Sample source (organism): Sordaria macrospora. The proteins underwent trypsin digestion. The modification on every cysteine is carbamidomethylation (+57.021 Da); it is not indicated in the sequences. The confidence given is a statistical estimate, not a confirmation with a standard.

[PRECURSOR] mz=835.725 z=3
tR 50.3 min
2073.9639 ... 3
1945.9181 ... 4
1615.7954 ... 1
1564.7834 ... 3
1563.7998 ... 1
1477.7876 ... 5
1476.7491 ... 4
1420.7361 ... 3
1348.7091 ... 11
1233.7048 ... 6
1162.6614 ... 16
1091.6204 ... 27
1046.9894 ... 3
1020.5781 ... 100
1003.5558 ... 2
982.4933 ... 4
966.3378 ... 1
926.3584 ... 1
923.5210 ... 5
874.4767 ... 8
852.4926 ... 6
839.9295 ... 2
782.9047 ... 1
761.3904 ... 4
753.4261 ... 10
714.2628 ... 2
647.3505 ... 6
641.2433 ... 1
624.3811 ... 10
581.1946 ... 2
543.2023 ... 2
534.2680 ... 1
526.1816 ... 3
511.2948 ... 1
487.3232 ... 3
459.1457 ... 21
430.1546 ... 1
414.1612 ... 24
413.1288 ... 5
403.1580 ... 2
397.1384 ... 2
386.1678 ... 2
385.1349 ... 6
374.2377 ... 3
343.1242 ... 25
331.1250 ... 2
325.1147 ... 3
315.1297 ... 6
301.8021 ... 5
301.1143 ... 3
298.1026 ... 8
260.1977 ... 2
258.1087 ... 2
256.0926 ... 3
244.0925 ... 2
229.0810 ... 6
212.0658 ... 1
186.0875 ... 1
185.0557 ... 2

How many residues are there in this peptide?
The peptide is 25 residues long.

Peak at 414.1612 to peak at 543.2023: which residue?
Delta = 129.0411; match: glutamate (E) (residue mass 129.0426).

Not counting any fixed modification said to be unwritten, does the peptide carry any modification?
Yes, this peptide has acetylation on the N-terminus.

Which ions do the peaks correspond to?
mz,ion
260.1977,y2 +IK
374.2377,y3 +N
487.3232,y4 +L
624.3811,y5 +H
753.4261,y6 +E
852.4926,y7 +V
923.5210,y8 +A
1020.5781,y9 +P
1091.6204,y10 +A
1162.6614,y11 +A
1233.7048,y12 +A
1348.7091,y13 +D
1563.7998,y16 +SGA
229.0810,b2 +(ac)-AD
343.1242,b3 +N
414.1612,b4 +A
543.2023,b5 +E
714.2628,b7 +NG
1003.5558,y9-NH3
1945.9181,y20-NH3
2073.9639,y21-H2O
325.1147,b3-H2O
397.1384,b4-NH3
526.1816,b5-NH3
315.1297,a3
386.1678,a4
186.0875,int. NA
244.0925,int. EN
258.1087,int. ADA
301.1143,int. DNA
331.1250,int. SGAD
430.1546,int. DNAE
534.2680,int. PAVEH
647.3505,int. PAVEHL

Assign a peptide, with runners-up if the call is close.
{"(ac)-ADNAENGNNSGADAAAPAVEHLNIK": 0.99}